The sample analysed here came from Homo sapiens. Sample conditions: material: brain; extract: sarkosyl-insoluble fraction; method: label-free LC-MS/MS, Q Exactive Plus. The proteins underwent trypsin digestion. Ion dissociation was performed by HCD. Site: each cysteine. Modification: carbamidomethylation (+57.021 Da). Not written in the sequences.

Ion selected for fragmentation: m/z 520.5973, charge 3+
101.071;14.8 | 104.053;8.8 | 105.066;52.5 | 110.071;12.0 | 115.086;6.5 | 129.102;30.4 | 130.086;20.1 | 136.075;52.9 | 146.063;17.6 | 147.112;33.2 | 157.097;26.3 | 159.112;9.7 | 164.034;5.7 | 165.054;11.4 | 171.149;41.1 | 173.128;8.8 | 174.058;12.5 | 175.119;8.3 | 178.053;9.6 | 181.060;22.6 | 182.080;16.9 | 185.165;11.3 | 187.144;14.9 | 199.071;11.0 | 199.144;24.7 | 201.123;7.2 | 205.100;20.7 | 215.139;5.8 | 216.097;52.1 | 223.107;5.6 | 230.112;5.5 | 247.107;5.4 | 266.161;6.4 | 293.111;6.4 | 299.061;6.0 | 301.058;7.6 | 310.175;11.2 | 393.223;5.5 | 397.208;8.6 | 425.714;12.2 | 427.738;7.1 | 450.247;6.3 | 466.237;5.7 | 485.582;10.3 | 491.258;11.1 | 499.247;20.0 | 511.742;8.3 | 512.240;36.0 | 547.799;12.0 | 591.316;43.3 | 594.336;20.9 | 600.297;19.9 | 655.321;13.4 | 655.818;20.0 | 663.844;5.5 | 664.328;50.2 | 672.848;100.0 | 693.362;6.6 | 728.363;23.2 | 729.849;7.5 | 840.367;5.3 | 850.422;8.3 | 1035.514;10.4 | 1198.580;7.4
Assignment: SQYSLTRAQQSYK
How sure: very high, 99%
Modified residues: none
Elemental formula: C67H106N20O23
Precursor error: -2.5 ppm
Bonds covered: 8 of 12
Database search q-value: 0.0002
Protein: Ubiquitin-conjugating enzyme E2 Q1 (UBE2Q1, Q7Z7E8)
Peaks accounted for: 101.07 [immonium Q], 129.10 [y1-H2O], 130.09 [y1-NH3], 136.08 [immonium Y], 147.11 [y1], 173.13 [internal-SL-CO], 187.14 [internal-LT-CO], 199.07 [b2-NH3], 201.12 [internal-SL], 215.14 [internal-LT], 216.10 [b2], 310.18 [y2], 397.21 [y3], 491.26 [y8(2+)], 547.80 [y9(2+)], 591.32 [y10(2+)], 663.84 [y11-H2O(2+)], 664.33 [y11-NH3(2+)], 672.85 [y11(2+)], 728.36 [y12-NH3(2+)], 1035.51 [b9]